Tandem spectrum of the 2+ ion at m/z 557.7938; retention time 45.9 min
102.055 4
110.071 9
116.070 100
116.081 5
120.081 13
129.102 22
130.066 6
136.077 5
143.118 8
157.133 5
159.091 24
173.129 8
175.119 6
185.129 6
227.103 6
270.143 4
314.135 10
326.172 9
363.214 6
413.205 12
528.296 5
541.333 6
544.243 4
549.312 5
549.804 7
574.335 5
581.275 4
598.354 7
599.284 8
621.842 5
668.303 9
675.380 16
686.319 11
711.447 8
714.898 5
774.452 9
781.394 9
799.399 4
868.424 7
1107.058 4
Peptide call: SPEVWSISLP
How sure: high
Theoretical neutral mass: 1113.5706 Da
Species: Akkermansia muciniphila
Observed mass: 1113.573 Da
Peak identities:
102.055 4 imm. E
110.071 9 unassigned
116.070 100 y1
116.081 5 unassigned
120.081 13 unassigned
129.102 22 unassigned
130.066 6 unassigned
136.077 5 unassigned
143.118 8 unassigned
157.133 5 unassigned
159.091 24 imm. W
173.129 8 unassigned
175.119 6 unassigned
185.129 6 unassigned
227.103 6 PE internal
270.143 4 unassigned
314.135 10 b3
326.172 9 PEV internal
363.214 6 unassigned
413.205 12 b4
528.296 5 unassigned
541.333 6 unassigned
544.243 4 unassigned
549.312 5 unassigned
549.804 7 unassigned
574.335 5 unassigned
581.275 4 b5-H2O
598.354 7 unassigned
599.284 8 b5
621.842 5 unassigned
668.303 9 b6-H2O
675.380 16 unassigned
686.319 11 b6
711.447 8 unassigned
714.898 5 unassigned
774.452 9 unassigned
781.394 9 b7-H2O
799.399 4 b7
868.424 7 b8-H2O
1107.058 4 unassigned

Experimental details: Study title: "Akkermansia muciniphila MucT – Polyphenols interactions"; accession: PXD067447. The sample material stems from Akkermansia muciniphila ATCC BAA-835. Experimental condition: strain: MucT (ATCC BAA-835); material: cells; medium: basal medium; treatment: vehicle control; time: 21 h. Proteolytic enzyme: trypsin. The instrument in this experiment was Orbitrap Exploris 480; ions were fragmented by HCD.